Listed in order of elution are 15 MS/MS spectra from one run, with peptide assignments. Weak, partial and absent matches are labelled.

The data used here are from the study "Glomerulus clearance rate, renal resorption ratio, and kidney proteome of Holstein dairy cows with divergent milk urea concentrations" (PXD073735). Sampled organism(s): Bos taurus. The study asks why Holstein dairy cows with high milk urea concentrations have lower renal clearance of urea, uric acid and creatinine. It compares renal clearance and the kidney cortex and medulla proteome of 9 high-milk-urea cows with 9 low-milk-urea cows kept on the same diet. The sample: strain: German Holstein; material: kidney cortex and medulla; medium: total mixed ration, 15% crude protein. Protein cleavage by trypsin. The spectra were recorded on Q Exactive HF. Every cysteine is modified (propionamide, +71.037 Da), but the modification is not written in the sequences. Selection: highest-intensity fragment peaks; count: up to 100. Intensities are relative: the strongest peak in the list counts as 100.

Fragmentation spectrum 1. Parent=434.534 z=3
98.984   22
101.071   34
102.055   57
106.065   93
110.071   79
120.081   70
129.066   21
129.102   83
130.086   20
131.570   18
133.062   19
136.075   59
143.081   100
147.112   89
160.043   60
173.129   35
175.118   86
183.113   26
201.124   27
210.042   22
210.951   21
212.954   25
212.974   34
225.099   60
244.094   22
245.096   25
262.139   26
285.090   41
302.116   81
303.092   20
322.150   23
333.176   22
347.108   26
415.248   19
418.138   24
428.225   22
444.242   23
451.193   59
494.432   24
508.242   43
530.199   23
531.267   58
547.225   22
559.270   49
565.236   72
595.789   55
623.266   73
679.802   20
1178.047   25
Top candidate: HSPENLDDM[+15.9949]VK at M+1 99%
Molecular formula: C53H85N15O21S | Share of listed intensity explained: 37% | Protein: Complex I assembly factor ACAD9, mitochondrial (ACAD9, A0A3Q1MP25) | Species: Bos taurus | Order taken from the database: H1-S2, D8-V10
What each peak is: {"147.11": "y1", "129.10": "y1-18", "110.07": "imm H", "623.27": "y5", "565.24": "b5", "225.10": "b2", "451.19": "b4", "102.06": "imm E", "559.27": "y5-64", "508.24": "y4", "322.15": "b3", "444.24": "y4-64", "547.23": "b5-18", "130.09": "y1-17"}

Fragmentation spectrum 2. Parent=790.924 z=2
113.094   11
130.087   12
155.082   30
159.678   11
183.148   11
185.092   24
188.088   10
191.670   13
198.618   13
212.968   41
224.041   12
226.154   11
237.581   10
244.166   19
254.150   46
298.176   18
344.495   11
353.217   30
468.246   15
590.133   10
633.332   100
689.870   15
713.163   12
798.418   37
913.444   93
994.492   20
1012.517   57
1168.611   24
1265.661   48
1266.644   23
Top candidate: TTLPGVVN[+0.9840]GANNPGIR 90%
Molecular formula: C67H113N21O23 | Share of listed intensity explained: 68% | Protein: Acid sphingomyelinase-like phosphodiesterase (SMPDL3B, A6QQN6) | Species: Bos taurus | Order taken from the database: G5-V6, G9-R16
What each peak is: {"633.33": "y13^2", "913.44": "y9", "1012.52": "y10", "1265.66": "y13", "254.15": "int. PGV", "798.42": "y8", "155.08": "int. PG", "353.22": "int. PGVV", "185.09": "b2-18", "1168.61": "y12", "298.18": "b3-18", "689.87": "y14^2", "468.25": "int. PGVVN[+0.9840]"}

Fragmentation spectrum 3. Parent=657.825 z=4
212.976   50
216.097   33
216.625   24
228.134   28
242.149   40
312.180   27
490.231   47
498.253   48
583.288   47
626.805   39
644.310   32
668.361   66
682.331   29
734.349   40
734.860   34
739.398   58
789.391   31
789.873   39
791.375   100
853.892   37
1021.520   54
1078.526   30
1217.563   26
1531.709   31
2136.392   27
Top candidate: M[+15.9949]KDVPGFLQQSQSSGPGQAAVWHR at M+1 90%
Molecular formula: C114H175N35O35S | Share of listed intensity explained: 78% | Protein: 26S proteasome non-ATPase regulatory subunit 13 (PSMD13, Q5E964) | Species: Bos taurus | Order taken from the database: M1-V4, P5-G6, L8-Q10, S11-Q12, S14-G15, P16-Q18, A20-V21, H23-R24
What each peak is: {"791.38": "b7", "668.36": "y5", "739.40": "y6", "1021.52": "y9", "498.25": "y3", "490.23": "b4", "583.29": "y11^2", "242.15": "int. LQ", "734.35": "y14^2", "626.81": "y12^2", "789.87": "y15-17^2", "853.89": "y16-17^2", "216.10": "int. QS", "644.31": "b6", "1531.71": "b14-18", "789.39": "y15-18^2", "682.33": "y13-17^2", "312.18": "y2"}

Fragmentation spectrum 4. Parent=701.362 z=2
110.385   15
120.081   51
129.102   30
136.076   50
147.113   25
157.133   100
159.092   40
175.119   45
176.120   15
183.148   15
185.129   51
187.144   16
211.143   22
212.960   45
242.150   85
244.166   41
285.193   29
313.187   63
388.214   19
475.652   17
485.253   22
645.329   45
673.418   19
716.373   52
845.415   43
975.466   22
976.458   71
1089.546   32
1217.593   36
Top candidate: ALGALMQ[+0.9840]AWAGSPK 99%
Molecular formula: C63H100N16O18S | Share of listed intensity explained: 68% | Protein: D-3-phosphoglycerate dehydrogenase (PHGDH, Q5EAD2) | Species: Bos taurus | Order taken from the database: A1-L2, W9-A10, G11-S12
What each peak is: {"157.13": "a2", "242.15": "b3", "976.46": "y9", "313.19": "b4", "716.37": "y7", "185.13": "b2", "645.33": "y6", "845.42": "y8", "244.17": "y2", "159.09": "imm W", "1217.59": "y12", "1089.55": "y10", "129.10": "y1-18", "285.19": "a4", "147.11": "y1", "388.21": "y4"}

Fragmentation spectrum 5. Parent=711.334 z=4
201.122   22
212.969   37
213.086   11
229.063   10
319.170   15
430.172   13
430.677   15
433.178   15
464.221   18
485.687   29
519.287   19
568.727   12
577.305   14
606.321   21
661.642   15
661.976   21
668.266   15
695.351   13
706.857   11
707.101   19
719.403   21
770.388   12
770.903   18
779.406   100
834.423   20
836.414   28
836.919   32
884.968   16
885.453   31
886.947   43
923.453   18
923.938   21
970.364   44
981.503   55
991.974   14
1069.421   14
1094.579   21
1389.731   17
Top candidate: SNVHDDCQVTNPATGHLFDLSSLSGR at M+1 98%
Molecular formula: C118H185N37O43S | Share of listed intensity explained: 68% | Protein: Cation-independent mannose-6-phosphate receptor (IGF2R, P08169) | Species: Bos taurus | Order taken from the database: S1-D6, C7-Q8, P12-A13, T14-H16, S22-L23, S24-R26
What each peak is: {"779.41": "y15^2", "981.50": "y9", "970.36": "b8", "886.95": "y17^2", "836.92": "y16^2 isotope", "485.69": "b8^2", "836.41": "y16^2", "201.12": "int. VT", "1094.58": "y10", "606.32": "y6", "719.40": "y7", "834.42": "y8", "519.29": "y5", "770.90": "y15-17^2", "464.22": "int. PATGH", "1389.73": "y13", "319.17": "y3", "668.27": "b6", "1069.42": "b9", "577.31": "int. PATGHL", "695.35": "y13^2", "770.39": "y15-18^2"}

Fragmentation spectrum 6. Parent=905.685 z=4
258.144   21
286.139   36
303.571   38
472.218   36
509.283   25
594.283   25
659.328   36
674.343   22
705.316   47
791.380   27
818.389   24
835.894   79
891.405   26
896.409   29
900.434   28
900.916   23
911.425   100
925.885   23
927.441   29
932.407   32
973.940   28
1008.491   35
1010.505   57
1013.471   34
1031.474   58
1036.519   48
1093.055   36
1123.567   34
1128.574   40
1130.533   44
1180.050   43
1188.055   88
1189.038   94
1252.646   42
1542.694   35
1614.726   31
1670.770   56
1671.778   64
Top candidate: DGLWSASSQVVLPSSSAFQGPDDYLVCEVQHPK at M+2 85%
Molecular formula: C160H241N41O53S | Share of listed intensity explained: 50% | Order taken from the database: D1-L3, S5-Q9, P13-Q19, G20-L25, C27-V29, Q30-K33
What each peak is: {"911.43": "y7", "1188.06": "y21^2", "835.89": "y14^2", "1671.78": "y14 isotope", "1031.47": "b10", "1010.51": "y8", "1670.77": "y14", "1130.53": "b11", "286.14": "b3", "472.22": "b4", "1013.47": "b10-18", "932.41": "b9", "891.41": "y15-17^2", "509.28": "y4", "900.92": "p-17^4", "258.14": "a3"}

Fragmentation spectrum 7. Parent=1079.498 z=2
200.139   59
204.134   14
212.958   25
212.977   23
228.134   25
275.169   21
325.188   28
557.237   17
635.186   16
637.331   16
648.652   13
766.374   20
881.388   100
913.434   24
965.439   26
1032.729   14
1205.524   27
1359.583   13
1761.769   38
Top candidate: NLPAPGSWEEYFESFQAGK at M+1 99%
Molecular formula: C100H137N23O31 | Share of listed intensity explained: 80% | Protein: Sulfotransferase (LOC100300896, A0AAA9RW31) | Species: Bos taurus | Order taken from the database: N1-L2, P5-S7, W8-E9, E10-Y11, E13-Q16, G18-K19
What each peak is: {"881.39": "y15^2", "200.14": "a2", "1761.77": "y15", "325.19": "b3", "1205.52": "y10", "965.44": "y17^2", "228.13": "b2", "913.43": "y8", "275.17": "y3", "766.37": "y7", "557.24": "int. PGSWE", "637.33": "b7", "204.13": "y2"}

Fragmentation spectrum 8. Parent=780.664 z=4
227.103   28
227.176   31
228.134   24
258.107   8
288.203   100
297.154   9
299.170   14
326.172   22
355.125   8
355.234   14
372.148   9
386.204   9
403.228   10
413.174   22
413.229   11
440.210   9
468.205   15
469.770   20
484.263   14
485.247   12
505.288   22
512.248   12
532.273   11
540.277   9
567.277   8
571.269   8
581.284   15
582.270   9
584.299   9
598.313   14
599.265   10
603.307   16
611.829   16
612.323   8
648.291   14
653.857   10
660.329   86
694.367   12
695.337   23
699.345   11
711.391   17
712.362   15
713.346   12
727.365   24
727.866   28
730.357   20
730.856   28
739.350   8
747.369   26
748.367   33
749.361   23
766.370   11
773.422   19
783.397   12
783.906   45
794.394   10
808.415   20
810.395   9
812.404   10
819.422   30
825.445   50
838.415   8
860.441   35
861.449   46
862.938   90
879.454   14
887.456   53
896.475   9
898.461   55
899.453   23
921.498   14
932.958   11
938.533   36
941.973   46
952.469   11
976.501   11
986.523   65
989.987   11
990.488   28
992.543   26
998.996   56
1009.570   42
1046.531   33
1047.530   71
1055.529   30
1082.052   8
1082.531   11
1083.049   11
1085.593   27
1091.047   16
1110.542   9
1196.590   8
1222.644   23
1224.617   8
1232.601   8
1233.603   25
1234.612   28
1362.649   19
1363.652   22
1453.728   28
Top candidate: LLQN[+0.9840]ILDAGFQTPTPIQMQAIPVM[+15.9949]LHGR 20%; else LLQNILDAGFQ[+0.9840]TPTPIQMQAIPVM[+15.9949]LHGR 10%; else LLQNILDAGFQTPTPIQ[+0.9840]MQAIPVM[+15.9949]LHGR 10%; else LLQNILDAGFQTPTPIQMQ[+0.9840]AIPVM[+15.9949]LHGR 10%
What each peak is under the best match: {"825.45": "y7", "1009.57": "y9", "938.53": "y8", "227.18": "b2", "992.54": "y9-17", "505.29": "y9^2", "808.42": "y7-17", "469.77": "y8^2", "355.23": "b3", "413.23": "y7^2"}

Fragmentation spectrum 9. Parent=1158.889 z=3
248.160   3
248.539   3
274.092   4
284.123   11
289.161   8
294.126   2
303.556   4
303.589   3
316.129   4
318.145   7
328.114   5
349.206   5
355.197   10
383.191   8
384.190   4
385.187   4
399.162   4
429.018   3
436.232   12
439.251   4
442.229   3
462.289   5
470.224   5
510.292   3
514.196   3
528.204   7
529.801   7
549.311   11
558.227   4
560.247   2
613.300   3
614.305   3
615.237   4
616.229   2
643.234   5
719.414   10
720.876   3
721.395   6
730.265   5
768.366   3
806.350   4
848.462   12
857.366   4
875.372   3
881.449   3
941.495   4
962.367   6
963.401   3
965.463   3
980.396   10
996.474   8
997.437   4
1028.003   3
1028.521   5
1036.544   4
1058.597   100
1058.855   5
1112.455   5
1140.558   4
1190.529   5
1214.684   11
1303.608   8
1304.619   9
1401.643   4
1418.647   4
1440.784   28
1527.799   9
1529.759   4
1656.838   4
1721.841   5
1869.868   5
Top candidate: FCTPASQCPIIDPDWESPEGVPIEGIIFGGR at M+2 99%
Molecular formula: C156H234N38O48S2 | Share of listed intensity explained: 65% | Protein: Phosphoenolpyruvate carboxykinase, cytosolic [GTP] (PCK1, Q8HYZ4) | Species: Bos taurus | Order taken from the database: F1-Q7, P9-I10, P13-W15, P18-E19, G20-V21, P22-I23, G25-I26, G29-R31
What each peak is: {"1058.60": "y10", "1440.78": "y14", "436.23": "y4", "848.46": "y8", "284.12": "int. PEG", "1214.68": "y12", "549.31": "y5", "980.40": "b8", "719.41": "y7", "1527.80": "y15", "1304.62": "b11 isotope", "289.16": "y3", "383.19": "int. PEGV", "1303.61": "b11", "528.20": "int. PDWE", "529.80": "y10^2", "962.37": "b8-18", "328.11": "int. DPD", "1190.53": "b10", "1656.84": "y16", "439.25": "int. PIID", "615.24": "int. PDWES", "806.35": "b7", "1418.65": "b12", "399.16": "int. PDW", "385.19": "int. CPI", "316.13": "int. WE", "1028.00": "y19^2", "510.29": "int. PIEGI", "294.13": "a2"}

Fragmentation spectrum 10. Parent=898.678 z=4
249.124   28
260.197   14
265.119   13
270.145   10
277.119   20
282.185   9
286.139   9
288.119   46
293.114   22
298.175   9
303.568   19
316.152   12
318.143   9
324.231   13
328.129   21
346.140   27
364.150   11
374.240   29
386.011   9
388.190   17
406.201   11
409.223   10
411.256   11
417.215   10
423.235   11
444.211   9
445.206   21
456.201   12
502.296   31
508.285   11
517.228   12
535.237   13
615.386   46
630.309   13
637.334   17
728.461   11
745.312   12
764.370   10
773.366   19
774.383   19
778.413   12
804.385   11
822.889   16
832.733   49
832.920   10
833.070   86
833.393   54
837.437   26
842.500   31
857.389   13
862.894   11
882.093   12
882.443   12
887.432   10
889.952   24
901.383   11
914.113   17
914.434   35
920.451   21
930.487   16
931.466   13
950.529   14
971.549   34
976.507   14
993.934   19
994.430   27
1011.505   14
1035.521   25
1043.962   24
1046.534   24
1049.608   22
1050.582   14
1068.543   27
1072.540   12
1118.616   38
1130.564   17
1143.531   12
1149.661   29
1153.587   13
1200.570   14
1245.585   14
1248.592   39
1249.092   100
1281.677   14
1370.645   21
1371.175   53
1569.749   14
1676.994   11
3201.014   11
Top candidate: EFSVTDAVPFPISLVWSHDSEDAEGVHEVFSR at M+3 90%
Molecular formula: C162H234N40O53 | Share of listed intensity explained: 37% | Protein: Heat shock protein 105 kDa (HSPH1, Q0IIM3) | Species: Bos taurus | Order taken from the database: E1-F2, V4-V8, P9-F10, P11-I12, S13-V15, W16-S17, H18-E21, A23-E24, G25-V26, F30-R32
What each peak is: {"1249.09": "y22^2 isotope", "833.07": "y22^3 isotope", "832.73": "y22^3", "288.12": "int. TDA", "1248.59": "y22^2", "249.12": "a2", "346.14": "b3-18", "994.43": "y17^2 isotope", "445.21": "b4-18", "1370.65": "y24^2", "277.12": "b2", "774.38": "y6", "993.93": "y17^2", "1130.56": "y10", "914.11": "y24^3", "637.33": "y5", "930.49": "y8", "1245.59": "y11", "857.39": "y15^2", "1143.53": "y20^2", "316.15": "int. VTD", "364.15": "b3", "508.29": "y4", "409.22": "y3", "298.18": "int. PIS", "286.14": "int. DAV"}

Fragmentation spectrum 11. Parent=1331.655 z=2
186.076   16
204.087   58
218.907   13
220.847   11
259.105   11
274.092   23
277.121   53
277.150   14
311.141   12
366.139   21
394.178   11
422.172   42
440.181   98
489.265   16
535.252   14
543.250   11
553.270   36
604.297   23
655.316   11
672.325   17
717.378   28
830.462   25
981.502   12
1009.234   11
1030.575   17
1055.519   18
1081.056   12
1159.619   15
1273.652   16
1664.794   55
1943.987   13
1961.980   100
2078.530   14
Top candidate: EFYLFPTVFDENESLLLDDNIK at M+1 99%
Molecular formula: C124H181N25O40 | Share of listed intensity explained: 69% | Protein: ferroxidase (CP, A0A3Q1NJB1) | Species: Bos taurus | Order taken from the database: E1-F2, P6-V8, F9-E11, S14-L15, D19-K22
What each peak is: {"1961.98": "y17", "440.18": "b3", "1664.79": "y14", "277.12": "b2", "422.17": "b3-18", "553.27": "b4", "717.38": "y6", "830.46": "y7", "604.30": "y5", "1030.58": "y9", "1273.65": "y11", "489.27": "y4", "1159.62": "y10", "535.25": "b4-18", "1943.99": "y17-18", "981.50": "y17^2", "311.14": "int. FY", "259.11": "b2-18"}

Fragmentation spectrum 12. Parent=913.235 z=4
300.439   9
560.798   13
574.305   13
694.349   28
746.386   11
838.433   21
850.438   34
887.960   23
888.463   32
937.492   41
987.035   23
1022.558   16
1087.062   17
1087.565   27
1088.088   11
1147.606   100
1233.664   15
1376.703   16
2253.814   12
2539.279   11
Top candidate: LIHDRDLAWLQQADVVVAEVTQ[+0.9840]PSLGVGYELGR at M+1 80%; else LIHDRDLAWLQQADVVVAEVTQPSLGVGYELGR at M+2 5%
A deamidated peptide is hard to tell from a heavier isotope of the unmodified one.
Protein: 2'-deoxynucleoside 5'-phosphate N-hydrolase 1 (DNPH1, E1BM28) | Species: Bos taurus
What each peak is under the best match: {"1147.61": "y11", "937.49": "b16^2", "850.44": "y8", "888.46": "y17^2", "694.35": "y6", "1087.57": "b19^2 isotope", "987.04": "b17^2", "887.96": "b15^2", "838.43": "b14^2", "1087.06": "b19^2", "1022.56": "b18^2", "1233.66": "b10", "574.31": "y11^2", "560.80": "b9^2"}

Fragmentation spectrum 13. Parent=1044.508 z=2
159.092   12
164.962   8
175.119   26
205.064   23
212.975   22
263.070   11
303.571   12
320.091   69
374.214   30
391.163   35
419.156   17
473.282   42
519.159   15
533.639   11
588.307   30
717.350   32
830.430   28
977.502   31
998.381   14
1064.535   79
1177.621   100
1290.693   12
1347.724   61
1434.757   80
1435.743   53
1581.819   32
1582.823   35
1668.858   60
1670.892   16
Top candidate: GM[+15.9949]DVSFSGILSFIEDVAQR at M+1 99%
Molecular formula: C91H143N23O31S | Share of listed intensity explained: 83% | Protein: tRNA N6-adenosine threonylcarbamoyltransferase (OSGEP, Q0VCI1) | Species: Bos taurus | Order taken from the database: G1-M2, A17-Q18
What each peak is: {"1177.62": "y10", "1434.76": "y13", "1064.54": "y9", "320.09": "b3", "1347.72": "y12", "1668.86": "y15", "473.28": "y4", "391.16": "a4", "1582.82": "y14 isotope", "717.35": "y6", "1581.82": "y14", "977.50": "y8", "374.21": "y3", "588.31": "y5", "830.43": "y7", "175.12": "y1", "205.06": "b2", "419.16": "b4", "1290.69": "y11", "263.07": "int. M[+15.9949]D"}

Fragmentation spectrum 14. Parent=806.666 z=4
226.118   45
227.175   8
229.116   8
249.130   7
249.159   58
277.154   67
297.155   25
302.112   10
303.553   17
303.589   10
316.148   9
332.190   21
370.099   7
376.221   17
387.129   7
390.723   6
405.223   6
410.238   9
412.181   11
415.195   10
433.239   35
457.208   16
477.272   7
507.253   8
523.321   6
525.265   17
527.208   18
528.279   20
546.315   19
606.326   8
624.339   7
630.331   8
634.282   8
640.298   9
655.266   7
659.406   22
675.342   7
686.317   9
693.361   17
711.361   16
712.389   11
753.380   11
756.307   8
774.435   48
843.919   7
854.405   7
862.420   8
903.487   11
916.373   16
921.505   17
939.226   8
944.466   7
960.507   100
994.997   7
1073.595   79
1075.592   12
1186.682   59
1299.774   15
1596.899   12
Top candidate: YLVTFSPLMDTQDDPQAIIIWDILTGQK at M+2 80%; else YLVTFSPLMDTQDDPQ[+0.9840]AIIIWDILTGQK at M+1 10%; else YLVTFSPLMDTQ[+0.9840]DDPQAIIIWDILTGQK at M+1 5%
A deamidated peptide is hard to tell from a heavier isotope of the unmodified one.
Protein: Eukaryotic translation initiation factor 3 subunit B (EIF3B, A7MB16) | Species: Bos taurus
What each peak is under the best match: {"960.51": "y8", "1073.60": "y9", "277.15": "b2", "1186.68": "y10", "249.16": "a2", "774.44": "y7", "226.12": "int. PQ", "433.24": "y4", "297.16": "int. PQA", "659.41": "y6", "332.19": "y3", "528.28": "int. IIWD", "546.32": "y5", "921.51": "b8", "376.22": "b3", "693.36": "b6-18", "711.36": "b6", "457.21": "int. PLMD", "1299.77": "y11", "903.49": "b8-18", "412.18": "int. DPQA", "415.20": "int. IWD", "302.11": "int. WD", "686.32": "int. PLMDTQ", "410.24": "int. PQAI", "227.18": "int. II", "606.33": "b5-18", "229.12": "int. DI", "624.34": "b5", "477.27": "b4", "523.32": "int. PQAII"}

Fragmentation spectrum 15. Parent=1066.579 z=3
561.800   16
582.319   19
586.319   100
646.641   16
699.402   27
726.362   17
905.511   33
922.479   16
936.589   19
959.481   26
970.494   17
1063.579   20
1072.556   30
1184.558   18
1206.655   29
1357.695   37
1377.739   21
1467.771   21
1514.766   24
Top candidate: LPEEISGLTSLTDLVISQNLLEMLPDGIGK at M+2 60%
What each peak is: {"586.32": "y6", "1072.56": "y10", "699.40": "y7", "959.48": "y9", "1514.77": "y14", "582.32": "b5", "726.36": "b7", "922.48": "b9-18"}